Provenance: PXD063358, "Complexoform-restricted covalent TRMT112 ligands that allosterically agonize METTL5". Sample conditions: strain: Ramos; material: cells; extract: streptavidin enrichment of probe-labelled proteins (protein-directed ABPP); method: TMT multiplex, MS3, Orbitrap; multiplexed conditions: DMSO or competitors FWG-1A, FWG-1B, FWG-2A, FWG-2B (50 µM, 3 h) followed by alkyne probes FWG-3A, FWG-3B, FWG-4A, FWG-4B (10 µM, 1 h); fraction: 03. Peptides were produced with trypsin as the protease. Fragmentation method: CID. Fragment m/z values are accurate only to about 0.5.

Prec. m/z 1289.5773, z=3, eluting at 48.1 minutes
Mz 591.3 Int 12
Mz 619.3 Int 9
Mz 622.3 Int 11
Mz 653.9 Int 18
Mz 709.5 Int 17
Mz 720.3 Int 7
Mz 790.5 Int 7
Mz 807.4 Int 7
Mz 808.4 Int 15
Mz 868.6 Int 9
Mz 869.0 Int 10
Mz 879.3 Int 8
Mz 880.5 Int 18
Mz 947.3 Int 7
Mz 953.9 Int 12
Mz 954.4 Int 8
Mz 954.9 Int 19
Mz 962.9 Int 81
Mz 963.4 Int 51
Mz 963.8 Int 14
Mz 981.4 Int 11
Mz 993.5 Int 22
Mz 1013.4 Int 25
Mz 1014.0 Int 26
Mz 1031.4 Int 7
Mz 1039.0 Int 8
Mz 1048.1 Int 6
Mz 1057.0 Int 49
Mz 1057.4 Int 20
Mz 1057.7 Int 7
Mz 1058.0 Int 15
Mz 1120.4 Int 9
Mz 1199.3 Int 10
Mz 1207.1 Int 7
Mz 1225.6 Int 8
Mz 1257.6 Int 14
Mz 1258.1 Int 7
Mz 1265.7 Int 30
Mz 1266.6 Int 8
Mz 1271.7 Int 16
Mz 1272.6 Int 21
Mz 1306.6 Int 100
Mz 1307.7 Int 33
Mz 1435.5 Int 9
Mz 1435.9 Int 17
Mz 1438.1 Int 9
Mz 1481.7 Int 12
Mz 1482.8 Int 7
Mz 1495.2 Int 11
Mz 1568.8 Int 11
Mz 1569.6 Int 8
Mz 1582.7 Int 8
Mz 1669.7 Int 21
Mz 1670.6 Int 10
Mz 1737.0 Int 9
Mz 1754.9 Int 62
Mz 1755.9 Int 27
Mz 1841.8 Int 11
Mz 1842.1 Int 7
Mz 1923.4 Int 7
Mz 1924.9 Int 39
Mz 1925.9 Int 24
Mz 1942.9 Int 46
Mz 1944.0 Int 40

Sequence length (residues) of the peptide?
34 residues in total.

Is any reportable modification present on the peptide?
Yes. Present: a TMTpro tag on the N-terminus and carbamidomethylation on C28.

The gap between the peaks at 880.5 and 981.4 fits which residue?
Gap 100.9: threonine (T), residue mass 101.0.

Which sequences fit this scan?
[TMTpro]-SETSVANGSQSESSVSTPSASFEPNNTC[Carbamidomethyl]ENSQSR, probability 0.99

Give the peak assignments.
y5	591.3
b3	622.3
y11^2+	653.9
b4	709.5
y6	720.3
b5-18	790.5
b5	808.4
y7	880.5
y17^2+	962.9
y8	981.4
b7	993.5
y18^2+	1013.4
y19-18^2+	1048.1
y19^2+	1057.0
y23^2+	1258.1
b10	1265.7
b10 13C	1266.6
y11	1306.6
y11 13C	1307.7
y27^2+	1438.1
b12	1481.7
b12 13C	1482.8
b13	1568.8
b13 13C	1569.6
y13	1582.7
y14	1669.7
y14 13C	1670.6
b15-18	1737.0
b15	1754.9
b15 13C	1755.9
b16	1841.8
y17	1924.9
y17 13C	1925.9
b17	1942.9
b17 13C	1944.0

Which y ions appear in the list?
y5, y6, y7, y8, y11, y13, y14, y17, y18, y19, y23 and y27.